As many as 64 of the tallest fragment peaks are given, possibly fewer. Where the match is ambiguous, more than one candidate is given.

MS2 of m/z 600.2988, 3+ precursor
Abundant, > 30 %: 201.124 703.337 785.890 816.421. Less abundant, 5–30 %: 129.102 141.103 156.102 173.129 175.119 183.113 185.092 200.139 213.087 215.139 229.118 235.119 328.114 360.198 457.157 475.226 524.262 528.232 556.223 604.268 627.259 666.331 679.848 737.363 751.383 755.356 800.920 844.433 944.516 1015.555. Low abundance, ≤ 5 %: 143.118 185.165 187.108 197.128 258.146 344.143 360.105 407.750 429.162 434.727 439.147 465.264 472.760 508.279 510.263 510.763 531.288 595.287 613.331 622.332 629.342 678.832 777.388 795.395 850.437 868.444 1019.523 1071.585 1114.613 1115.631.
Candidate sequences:
  DIPDDEVAKIVEDNAR, 99%
Molecular formula: C75H123N21O30; Theoretical neutral mass: 1797.8745 Da; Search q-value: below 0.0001; Protein match: Amidohydrolase-related domain-containing protein (FRAAL3131, Q0RL30)
Peaks accounted for:
175.119: y1
360.198: y3
475.226: y4
604.268: y5
703.337: y6
816.421: y7
944.516: y8
472.760: y8(2+)
1015.555: y9
508.279: y9(2+)
1114.613: y10
622.332: y11(2+)
679.848: y12(2+)
737.363: y13(2+)
785.890: y14(2+)
524.262: y14(3+)
229.118: b2
556.223: b5
613.331: y11-H2O(2+)
201.124: a2
528.232: a5
185.092: internal PD-CO
200.139: internal AK
213.087: internal PD
328.114: internal PDD
344.143: internal DEV
360.105: internal DDE
457.157: internal PDDE
627.259: internal PDDEVA

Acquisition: Sample species: Frankia alni ACN14a. The sample: strain: ACN14a. Protease used: trypsin. Spectrometer: Q Exactive.